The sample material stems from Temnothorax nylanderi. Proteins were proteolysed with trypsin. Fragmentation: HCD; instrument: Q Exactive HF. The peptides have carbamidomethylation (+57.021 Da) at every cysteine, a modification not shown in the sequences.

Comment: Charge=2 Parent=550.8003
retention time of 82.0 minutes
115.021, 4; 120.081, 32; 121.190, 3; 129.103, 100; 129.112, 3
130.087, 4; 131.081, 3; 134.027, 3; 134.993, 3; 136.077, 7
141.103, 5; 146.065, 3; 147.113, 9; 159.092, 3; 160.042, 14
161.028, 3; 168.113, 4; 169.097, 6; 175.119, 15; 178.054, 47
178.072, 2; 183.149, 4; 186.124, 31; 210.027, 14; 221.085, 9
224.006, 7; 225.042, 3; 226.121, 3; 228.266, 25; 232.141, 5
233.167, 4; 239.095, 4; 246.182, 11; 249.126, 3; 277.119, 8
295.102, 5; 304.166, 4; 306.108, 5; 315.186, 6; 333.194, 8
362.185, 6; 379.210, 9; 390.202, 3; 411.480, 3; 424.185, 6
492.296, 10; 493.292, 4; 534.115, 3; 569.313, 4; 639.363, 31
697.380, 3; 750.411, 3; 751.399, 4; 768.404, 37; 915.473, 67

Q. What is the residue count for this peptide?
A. 9 residues in total.

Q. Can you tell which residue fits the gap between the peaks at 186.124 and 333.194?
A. The gap is 147.070, which matches phenylalanine (F), residue mass 147.068.

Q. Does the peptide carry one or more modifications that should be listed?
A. No, none to report.

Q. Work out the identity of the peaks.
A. 175.12 y1; 232.14 y2; 379.21 y3; 492.30 y4; 639.36 y5; 768.40 y6; 915.47 y7; 186.12 b2; 333.19 b3; 362.19 y3-NH3; 168.11 b2-H2O; 169.10 b2-NH3; 315.19 b3-H2O; 249.13 internal-FE-CO; 277.12 internal-FE; 390.20 internal-EFL; 424.19 internal-FEF; 120.08 imm(F); 129.11 imm(R)

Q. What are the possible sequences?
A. {"GKFEFLFGR": "99%"}

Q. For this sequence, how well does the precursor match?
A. We calculate m/z 550.7980, so the error is +4.2 ppm.

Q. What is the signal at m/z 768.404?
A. You are looking at y6 at m/z 768.404, which corresponds to the last 6 residues (EFLFGR), charge 1+.

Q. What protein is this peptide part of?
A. Uncharacterized protein LOC112462861 isoform X1 (LOC112462861, A0A6J1QRZ7, Temnothorax curvispinosus), residues 508 to 516 (other genes whose proteins hold it: 2).

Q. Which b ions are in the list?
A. b2 and b3.